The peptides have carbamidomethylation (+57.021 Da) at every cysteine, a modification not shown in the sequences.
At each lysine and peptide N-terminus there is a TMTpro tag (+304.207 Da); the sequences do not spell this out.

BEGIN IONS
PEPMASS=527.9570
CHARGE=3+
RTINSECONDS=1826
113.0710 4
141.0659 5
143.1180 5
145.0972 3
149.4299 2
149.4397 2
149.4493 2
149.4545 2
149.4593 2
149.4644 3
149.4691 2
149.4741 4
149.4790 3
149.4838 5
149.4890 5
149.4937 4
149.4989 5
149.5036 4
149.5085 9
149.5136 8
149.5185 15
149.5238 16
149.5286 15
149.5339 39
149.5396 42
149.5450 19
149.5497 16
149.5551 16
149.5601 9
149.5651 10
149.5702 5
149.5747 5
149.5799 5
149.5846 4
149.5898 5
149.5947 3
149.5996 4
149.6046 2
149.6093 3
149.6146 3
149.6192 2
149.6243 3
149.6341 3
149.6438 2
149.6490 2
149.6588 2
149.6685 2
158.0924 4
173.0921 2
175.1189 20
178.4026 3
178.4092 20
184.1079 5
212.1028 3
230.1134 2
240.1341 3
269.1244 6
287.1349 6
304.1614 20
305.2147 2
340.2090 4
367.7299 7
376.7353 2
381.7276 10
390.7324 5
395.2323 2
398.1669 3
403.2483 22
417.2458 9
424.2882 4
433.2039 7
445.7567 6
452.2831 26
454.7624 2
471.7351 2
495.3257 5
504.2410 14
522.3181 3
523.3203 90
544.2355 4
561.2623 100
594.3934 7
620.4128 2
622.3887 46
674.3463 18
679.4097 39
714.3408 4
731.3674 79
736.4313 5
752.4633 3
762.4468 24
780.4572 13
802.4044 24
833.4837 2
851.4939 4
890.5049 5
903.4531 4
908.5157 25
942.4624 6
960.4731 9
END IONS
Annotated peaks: internal TA-CO 145.0972; y1-NH3 158.0924; internal TA 173.0921; y1 175.1189; internal GTA-H2O 212.1028; internal GTA 230.1134; y2-NH3 287.1349; y2 304.1614; cleaved tag 305.2147; a1 424.2882; y3 433.2039; b1 452.2831; y10-H2O++ 471.7351; a2 495.3257; y4 504.2410; b2 523.3203; y5-NH3 544.2355; y5 561.2623; a3 594.3934; b3 622.3887; y6 674.3463; b4 679.4097; y7-NH3 714.3408; y7 731.3674; a5 752.4633; b5-H2O 762.4468; b5 780.4572; y8 802.4044; b6-H2O 833.4837; b6 851.4939; b7-H2O 890.5049; y9 903.4531; b7 908.5157; y10-H2O 942.4624; y10 960.4731
Match: FAVGTAGLGAEER
ID confidence: 99%
Calculated monoisotopic mass: 1580.8483 Da
Bond coverage: 12 of 12
Source protein: Beta-1,3-galactosyltransferase 6 (B3GALT6, Q96L58)
Taxon: Homo sapiens
Measured neutral mass: 1580.849 Da
Order taken from the database: none

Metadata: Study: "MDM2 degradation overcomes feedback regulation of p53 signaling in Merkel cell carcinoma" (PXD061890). The sample is from Homo sapiens. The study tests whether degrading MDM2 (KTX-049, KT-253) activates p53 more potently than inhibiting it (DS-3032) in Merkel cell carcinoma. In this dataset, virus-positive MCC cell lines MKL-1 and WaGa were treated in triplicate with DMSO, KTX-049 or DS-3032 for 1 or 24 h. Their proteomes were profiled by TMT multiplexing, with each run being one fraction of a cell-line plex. Digestion protease: trypsin. Setup: Orbitrap Fusion Lumos, HCD.